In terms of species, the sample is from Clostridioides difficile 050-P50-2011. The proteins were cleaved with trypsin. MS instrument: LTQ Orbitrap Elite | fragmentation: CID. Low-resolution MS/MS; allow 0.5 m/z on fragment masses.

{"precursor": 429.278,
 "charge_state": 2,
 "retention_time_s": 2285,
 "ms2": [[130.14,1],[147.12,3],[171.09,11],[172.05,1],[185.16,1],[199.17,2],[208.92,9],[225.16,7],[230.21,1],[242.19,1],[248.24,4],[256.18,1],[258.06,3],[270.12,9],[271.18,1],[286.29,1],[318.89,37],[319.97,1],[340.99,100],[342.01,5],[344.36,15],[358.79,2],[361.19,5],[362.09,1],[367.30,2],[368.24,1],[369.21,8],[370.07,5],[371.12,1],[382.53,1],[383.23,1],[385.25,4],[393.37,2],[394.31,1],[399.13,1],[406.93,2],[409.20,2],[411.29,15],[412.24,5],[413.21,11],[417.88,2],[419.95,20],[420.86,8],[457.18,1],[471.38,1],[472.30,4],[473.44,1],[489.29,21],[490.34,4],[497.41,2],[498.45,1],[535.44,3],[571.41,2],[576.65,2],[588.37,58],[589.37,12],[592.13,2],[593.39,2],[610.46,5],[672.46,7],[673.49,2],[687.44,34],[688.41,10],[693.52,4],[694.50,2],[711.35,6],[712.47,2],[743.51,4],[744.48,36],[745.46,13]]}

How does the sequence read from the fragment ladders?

A neutral mass of 856.541 Da follows from the precursor at m/z 429.278 with charge 2+.

y ions read from the C-terminal end; the starting point is water plus a proton (19.018):
y1 147.12: +128.10 = K/Q
y2 248.24: +101.12 = T
y3 361.19: +112.95 = L/I
y4 489.29: +128.10 = K/Q
y5 588.37: +99.08 = V
y6 687.44: +99.07 = V
y7 744.48: +57.04 = G
Between the last y ion and the whole peptide (MH+): 113.07 = L/I

From the N-terminus, the b series, with one proton (1.007) as its origin:
b2 171.09: +170.08 = maybe A + V, or G + L/I; order not shown
b3 270.12: +99.03 = V
b4 369.21: +99.09 = V
b5 497.41: +128.20 = K/Q
b6 610.46: +113.05 = L/I
b7 711.35: +100.89 = T
The gap from the last b ion to the whole peptide (MH+, less water) is 128.19, which corresponds to K/Q

Sequence matched: LGVVQITK (theoretical mass 856.538 Da). Note that the steps do not separate L from I or K from Q.

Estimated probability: 99%
Peak identities: {"y1": 147.12, "y2": 248.24, "y3": 361.19, "y4": 489.29, "y5": 588.37, "y6": 687.44, "y6^2": 344.36, "y7": 744.48, "b2": 171.09, "b3": 270.12, "b4": 369.21, "b5": 497.41, "b6": 610.46, "b7": 711.35, "y4-NH3": 472.30, "y5-NH3": 571.41, "b6-NH3": 593.39, "b7-H2O": 693.52, "y3 M+1": 362.09, "y4-NH3 M+1": 473.44, "y4 M+1": 490.34, "y5 M+1": 589.37, "y6 M+1": 688.41, "b7-H2O M+1": 694.50, "b7 M+1": 712.47, "y7 M+1": 745.46}